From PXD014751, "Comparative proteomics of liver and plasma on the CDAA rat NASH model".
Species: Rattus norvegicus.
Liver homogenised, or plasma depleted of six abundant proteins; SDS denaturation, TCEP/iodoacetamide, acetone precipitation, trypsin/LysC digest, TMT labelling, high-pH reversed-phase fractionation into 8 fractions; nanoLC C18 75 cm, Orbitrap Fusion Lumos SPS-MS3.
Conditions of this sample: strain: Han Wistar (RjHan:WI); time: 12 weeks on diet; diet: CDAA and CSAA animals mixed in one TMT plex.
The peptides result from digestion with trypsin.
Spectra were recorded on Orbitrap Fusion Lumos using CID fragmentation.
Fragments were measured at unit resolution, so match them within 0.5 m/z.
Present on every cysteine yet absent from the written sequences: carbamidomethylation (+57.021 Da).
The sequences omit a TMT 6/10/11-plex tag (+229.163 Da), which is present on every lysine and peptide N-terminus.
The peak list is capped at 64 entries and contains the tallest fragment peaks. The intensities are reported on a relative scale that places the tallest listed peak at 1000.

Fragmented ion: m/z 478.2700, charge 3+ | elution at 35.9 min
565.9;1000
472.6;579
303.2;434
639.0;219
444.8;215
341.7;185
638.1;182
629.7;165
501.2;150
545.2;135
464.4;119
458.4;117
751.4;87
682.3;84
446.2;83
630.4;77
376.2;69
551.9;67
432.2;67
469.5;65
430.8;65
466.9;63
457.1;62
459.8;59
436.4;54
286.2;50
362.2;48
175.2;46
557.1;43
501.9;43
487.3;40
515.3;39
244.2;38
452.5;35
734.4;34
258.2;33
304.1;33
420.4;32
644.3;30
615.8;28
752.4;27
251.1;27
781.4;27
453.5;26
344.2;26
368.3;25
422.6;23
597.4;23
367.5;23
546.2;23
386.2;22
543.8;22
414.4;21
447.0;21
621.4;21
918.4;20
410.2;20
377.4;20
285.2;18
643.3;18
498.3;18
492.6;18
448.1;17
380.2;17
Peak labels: 175.2 (y1), 258.2 (b2(2+)), 286.2 (y2-17), 303.2 (y2), 341.7 (y5(2+)), 376.2 (b4(2+)), 386.2 (b1), 432.2 (y3), 444.8 (b5(2+)), 459.8 (y7(2+)), 472.6 (p-18(3+)), 487.3 (a2), 501.2 (b6(2+)), 515.3 (b2), 545.2 (y4), 546.2 (y4 13C), 565.9 (b7(2+)), 597.4 (b3-17), 629.7 (b8(2+)), 682.3 (y5), 751.4 (b4), 752.4 (b4 13C), 918.4 (y7)
Plausible peptides:
#1 REVHHIEQR - 99%
Modified residues: only the fixed ones
Formula: C58[13C]4H102N21[15N]O17
Calculated monoisotopic mass: 1431.7898 Da
Matched intensity: 65%
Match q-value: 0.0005
Protein: Peroxisomal bifunctional enzyme (Ehhadh, P07896)
Location: 603-611
Taxon: Rattus norvegicus
Specificity: one end was not made by the enzyme
Stretches of unproven order: V3-H4